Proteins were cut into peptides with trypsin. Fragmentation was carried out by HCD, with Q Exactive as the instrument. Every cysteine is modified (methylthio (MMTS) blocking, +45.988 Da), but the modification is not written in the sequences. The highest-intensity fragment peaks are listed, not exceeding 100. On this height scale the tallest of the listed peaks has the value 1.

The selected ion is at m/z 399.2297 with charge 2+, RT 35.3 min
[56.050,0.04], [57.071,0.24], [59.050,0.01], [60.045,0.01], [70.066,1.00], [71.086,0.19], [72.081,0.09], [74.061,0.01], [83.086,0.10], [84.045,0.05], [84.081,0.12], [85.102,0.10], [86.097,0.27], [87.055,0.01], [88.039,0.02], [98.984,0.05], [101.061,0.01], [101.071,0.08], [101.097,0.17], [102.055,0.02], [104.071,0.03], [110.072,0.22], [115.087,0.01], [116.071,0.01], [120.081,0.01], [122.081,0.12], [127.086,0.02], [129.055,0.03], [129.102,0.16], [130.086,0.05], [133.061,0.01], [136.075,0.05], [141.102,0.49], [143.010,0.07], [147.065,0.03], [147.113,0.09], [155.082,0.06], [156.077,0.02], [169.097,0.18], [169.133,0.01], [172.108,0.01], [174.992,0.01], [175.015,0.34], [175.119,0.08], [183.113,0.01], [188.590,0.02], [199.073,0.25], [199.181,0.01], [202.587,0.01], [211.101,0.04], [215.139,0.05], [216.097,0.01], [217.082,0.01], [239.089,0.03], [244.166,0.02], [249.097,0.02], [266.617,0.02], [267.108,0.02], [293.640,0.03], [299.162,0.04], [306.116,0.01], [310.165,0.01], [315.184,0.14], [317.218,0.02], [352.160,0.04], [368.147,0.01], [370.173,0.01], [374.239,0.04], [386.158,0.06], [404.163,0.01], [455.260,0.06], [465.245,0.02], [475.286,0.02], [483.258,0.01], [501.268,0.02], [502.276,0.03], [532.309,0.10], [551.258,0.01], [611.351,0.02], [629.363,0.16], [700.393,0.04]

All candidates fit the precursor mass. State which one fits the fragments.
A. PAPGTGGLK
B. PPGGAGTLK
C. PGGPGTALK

A, peptide PAPGTGGLK. The b and y ions that match come to 9 for A, 2 for B and 3 for C.

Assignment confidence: 0.99
Peak labels: 70.066: P immonium, 74.061: T immonium, 84.081: K-NH3 immonium, 86.097: L/I immonium, 127.086: int. PG-CO, 129.102: y1-H2O, 130.086: y1-NH3, 141.102: a2, 147.113: y1, 155.082: int. PG, 169.097: b2, 216.097: int. GTG, 315.184: y7++, 317.218: y3, 370.173: int. PGTGG, 374.239: y4, 475.286: y5, 483.258: int. PGTGGL, 532.309: y6, 611.351: y7-H2O, 629.363: y7, 700.393: y8